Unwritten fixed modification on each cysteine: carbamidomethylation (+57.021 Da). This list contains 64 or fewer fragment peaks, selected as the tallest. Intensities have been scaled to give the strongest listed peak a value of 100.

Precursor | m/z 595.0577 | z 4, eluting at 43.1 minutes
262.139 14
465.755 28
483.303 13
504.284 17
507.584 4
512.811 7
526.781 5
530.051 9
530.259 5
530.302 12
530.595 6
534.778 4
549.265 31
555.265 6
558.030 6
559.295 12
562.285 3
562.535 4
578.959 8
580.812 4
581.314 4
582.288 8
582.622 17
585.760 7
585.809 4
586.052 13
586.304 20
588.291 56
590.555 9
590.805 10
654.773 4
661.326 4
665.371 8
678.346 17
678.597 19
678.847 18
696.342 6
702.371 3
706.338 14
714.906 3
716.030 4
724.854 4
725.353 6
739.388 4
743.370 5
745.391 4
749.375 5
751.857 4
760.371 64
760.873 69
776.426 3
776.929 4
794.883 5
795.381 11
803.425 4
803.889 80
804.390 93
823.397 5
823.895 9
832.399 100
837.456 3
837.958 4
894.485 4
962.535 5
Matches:
* SGGDHLHSGTVVGKLEGEREVTL: 0.75
* anything else: 0.25
Observed mass: 2376.202 Da
Assigned peaks: 590.555 (parent-H2O++++), 590.805 (parent-NH3++++), 665.371 (y12++), 714.906 (y13++), 749.375 (b22+++), 803.425 (y7), 837.456 (y16++), 837.958 (y16++ iso1), 962.535 (y18++)

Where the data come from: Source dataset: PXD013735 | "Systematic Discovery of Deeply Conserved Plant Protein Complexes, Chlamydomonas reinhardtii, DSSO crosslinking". The sample was sourced from Chlamydomonas reinhardtii. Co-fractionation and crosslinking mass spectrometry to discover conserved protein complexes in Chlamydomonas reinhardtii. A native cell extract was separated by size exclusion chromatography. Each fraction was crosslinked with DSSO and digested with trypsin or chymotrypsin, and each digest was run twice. Sample details: run type: fraction series; strain: UTEX 90; material: whole-cell native extract; treatment: DSSO crosslinking (0.5 mM, 1 hour); extract: size exclusion chromatography fraction of native extract; fraction: SEC fraction 13. The digest was prepared with chymotrypsin. Tandem mass spectra were obtained on Orbitrap Fusion Lumos by means of CID fragmentation.